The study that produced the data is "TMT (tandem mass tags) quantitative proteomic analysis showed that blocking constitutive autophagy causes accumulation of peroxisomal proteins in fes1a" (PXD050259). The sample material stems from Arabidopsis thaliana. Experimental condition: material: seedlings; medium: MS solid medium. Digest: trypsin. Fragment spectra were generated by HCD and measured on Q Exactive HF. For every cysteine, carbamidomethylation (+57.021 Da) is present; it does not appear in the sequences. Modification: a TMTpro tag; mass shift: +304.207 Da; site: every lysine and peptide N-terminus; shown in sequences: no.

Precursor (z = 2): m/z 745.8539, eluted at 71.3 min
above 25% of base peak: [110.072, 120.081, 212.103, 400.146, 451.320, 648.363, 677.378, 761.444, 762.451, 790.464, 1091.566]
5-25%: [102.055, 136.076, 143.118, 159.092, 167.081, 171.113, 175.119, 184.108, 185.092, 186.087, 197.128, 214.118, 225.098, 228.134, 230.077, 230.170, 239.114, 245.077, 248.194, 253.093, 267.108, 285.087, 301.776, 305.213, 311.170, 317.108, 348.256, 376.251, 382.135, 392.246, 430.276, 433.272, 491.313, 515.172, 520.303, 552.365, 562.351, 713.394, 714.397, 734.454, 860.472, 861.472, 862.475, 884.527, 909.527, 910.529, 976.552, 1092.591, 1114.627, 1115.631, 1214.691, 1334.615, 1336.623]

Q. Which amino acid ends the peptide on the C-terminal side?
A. D, that is, aspartate.

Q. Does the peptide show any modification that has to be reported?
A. No.

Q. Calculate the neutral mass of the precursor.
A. 1489.693 Da = 2 × (m/z − 1.00728).

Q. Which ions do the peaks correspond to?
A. [(400.146, "y3+"), (515.172, "y4+"), (392.246, "b1+"), (491.313, "b2+"), (562.351, "b3+"), (677.378, "b4+"), (790.464, "b5+"), (1091.566, "b7+"), (245.077, "y2-H2O+"), (382.135, "y3-H2O+"), (102.055, "E immonium"), (110.072, "H immonium"), (159.092, "W immonium"), (305.213, "tag ion")]

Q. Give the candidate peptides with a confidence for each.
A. SVADLWDHED, 90%

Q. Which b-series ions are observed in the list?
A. b1, b2, b3, b4, b5 and b7.

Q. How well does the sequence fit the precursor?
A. A theoretical m/z of 745.8578 puts the error at -5.2 ppm.